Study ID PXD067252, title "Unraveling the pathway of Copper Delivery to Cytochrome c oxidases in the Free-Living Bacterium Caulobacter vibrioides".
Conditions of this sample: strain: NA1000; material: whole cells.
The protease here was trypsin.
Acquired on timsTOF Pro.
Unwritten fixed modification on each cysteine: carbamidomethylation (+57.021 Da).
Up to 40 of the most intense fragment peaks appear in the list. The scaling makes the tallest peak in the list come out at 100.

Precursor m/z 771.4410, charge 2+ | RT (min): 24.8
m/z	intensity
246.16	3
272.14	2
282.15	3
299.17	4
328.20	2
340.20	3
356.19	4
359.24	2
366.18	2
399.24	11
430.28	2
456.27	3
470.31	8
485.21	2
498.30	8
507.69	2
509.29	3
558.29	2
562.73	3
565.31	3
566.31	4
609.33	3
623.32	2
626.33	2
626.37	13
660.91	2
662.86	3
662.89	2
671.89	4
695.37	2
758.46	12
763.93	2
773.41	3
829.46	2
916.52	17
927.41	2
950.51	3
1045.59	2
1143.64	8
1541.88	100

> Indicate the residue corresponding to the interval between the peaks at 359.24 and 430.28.
The residue mass of alanine (A) is 71.04, which matches the gap of 71.04.

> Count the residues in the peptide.
A total of 15 residues.

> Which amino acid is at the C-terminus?
Arginine, written R.

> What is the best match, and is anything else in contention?
AKQAVQSAQSLALAR
Confidence: near certain
Other candidates: nothing close

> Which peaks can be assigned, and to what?
- y2, 246.16
- internal QAV, 299.17
- b3, 328.20
- y3, 359.24
- b4, 399.24
- y4, 430.28
- b5, 498.30
- b6-NH3, 609.33
- b6, 626.37
- y13-H2O++, 662.86
- y13++, 671.89
- b7-H2O, 695.37
- y7, 758.46
- y9, 916.52
- y11, 1143.64
- parent, 1541.88